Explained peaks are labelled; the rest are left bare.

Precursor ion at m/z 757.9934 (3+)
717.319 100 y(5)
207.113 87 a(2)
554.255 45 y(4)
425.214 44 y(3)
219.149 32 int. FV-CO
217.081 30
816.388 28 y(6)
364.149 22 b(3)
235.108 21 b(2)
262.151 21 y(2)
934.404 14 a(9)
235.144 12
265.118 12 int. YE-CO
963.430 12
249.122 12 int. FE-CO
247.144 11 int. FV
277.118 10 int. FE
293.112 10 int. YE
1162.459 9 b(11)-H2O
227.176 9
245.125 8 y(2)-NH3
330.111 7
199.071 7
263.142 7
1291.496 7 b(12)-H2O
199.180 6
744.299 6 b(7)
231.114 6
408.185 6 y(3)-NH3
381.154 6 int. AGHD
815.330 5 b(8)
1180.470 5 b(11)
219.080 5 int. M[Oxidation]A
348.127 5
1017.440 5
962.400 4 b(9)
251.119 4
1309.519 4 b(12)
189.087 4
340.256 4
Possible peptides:
* SFEAGHDAFM[Oxidation]AEFVYEYSR - 75%
* SFEAGHDAFMSEFVYEYSR - 15%
More than one peptide fits the precursor and some of the fragments.

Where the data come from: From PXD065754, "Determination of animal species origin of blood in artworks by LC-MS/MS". The sample: extract: tryptic peptide digest. The protease used was trypsin. Data acquired on timsTOF HT.